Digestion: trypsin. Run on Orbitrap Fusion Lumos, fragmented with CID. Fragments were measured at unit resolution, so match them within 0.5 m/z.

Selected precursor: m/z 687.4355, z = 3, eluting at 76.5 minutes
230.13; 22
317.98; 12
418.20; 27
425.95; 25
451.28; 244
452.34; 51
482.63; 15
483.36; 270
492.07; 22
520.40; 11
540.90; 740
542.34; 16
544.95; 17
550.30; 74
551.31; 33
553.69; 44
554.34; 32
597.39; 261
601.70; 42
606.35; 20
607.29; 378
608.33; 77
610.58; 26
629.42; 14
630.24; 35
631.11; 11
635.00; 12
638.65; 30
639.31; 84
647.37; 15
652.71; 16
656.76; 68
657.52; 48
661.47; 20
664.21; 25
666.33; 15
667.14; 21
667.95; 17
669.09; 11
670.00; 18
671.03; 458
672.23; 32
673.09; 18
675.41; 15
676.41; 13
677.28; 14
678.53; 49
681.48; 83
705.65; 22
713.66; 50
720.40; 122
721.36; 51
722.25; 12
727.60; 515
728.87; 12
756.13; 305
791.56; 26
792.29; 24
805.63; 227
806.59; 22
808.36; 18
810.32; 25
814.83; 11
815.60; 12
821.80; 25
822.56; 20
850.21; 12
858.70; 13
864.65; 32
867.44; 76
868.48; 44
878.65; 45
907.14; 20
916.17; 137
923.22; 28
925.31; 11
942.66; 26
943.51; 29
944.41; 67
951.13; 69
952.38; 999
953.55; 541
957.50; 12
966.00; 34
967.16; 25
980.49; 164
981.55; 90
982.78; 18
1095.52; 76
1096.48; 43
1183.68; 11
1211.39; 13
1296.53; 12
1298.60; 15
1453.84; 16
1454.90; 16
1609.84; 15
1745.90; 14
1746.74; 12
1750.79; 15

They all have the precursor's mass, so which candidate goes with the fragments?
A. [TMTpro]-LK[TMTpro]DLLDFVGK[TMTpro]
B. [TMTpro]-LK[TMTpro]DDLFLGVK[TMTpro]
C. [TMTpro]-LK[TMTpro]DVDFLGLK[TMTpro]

B, [TMTpro]-LK[TMTpro]DDLFLGVK[TMTpro].

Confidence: confident
Annotated peaks: 418.20 = b(1), 451.28 = y(1), 452.34 = y(1) isotope, 483.36 = b(3)++, 540.90 = b(4)++, 550.30 = y(2), 551.31 = y(2) isotope, 597.39 = b(5)++, 607.29 = y(3), 608.33 = y(3) isotope, 671.03 = b(6)++, 681.48 = p-H2O+++, 720.40 = y(4), 721.36 = y(4) isotope, 727.60 = b(7)++, 756.13 = b(8)++, 805.63 = b(9)++, 821.80 = y(9)++, 867.44 = y(5), 868.48 = y(5) isotope, 980.49 = y(6), 981.55 = y(6) isotope, 1095.52 = y(7), 1096.48 = y(7) isotope, 1609.84 = b(9)